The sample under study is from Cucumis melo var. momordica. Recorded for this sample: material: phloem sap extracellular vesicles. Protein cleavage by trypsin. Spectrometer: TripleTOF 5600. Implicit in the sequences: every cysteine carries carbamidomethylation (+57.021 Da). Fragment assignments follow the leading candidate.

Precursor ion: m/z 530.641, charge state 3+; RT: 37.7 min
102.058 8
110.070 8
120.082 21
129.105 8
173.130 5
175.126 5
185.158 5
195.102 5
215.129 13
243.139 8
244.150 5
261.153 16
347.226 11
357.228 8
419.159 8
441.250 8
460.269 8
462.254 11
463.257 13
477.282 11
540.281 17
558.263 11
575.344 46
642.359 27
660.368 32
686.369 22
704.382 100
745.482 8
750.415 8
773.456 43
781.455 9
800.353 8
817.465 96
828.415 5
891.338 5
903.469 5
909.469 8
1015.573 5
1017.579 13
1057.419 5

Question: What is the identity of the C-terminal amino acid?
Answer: It is lysine (K).

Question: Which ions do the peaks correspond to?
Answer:
imm(F): 120.082
y3: 347.226
y4: 462.254
y5: 575.344
b6-H2O: 642.359
b6: 660.368
y6-H2O: 686.369
y6: 704.382
b7: 773.456
y7: 817.465
b9: 1015.573
y9: 1017.579

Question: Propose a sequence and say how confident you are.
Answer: FKSIPSIIELDSLK (99%)

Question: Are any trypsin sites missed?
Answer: Cleavage was missed after K2, for a total of 1.

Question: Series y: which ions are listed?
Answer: y3, y4, y5, y6, y7 and y9.

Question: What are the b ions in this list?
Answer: b6, b7 and b9.

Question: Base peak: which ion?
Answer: The peak at m/z 704.382 belongs to y6, i.e. the last 6 residues (ELDSLK), charge 1+.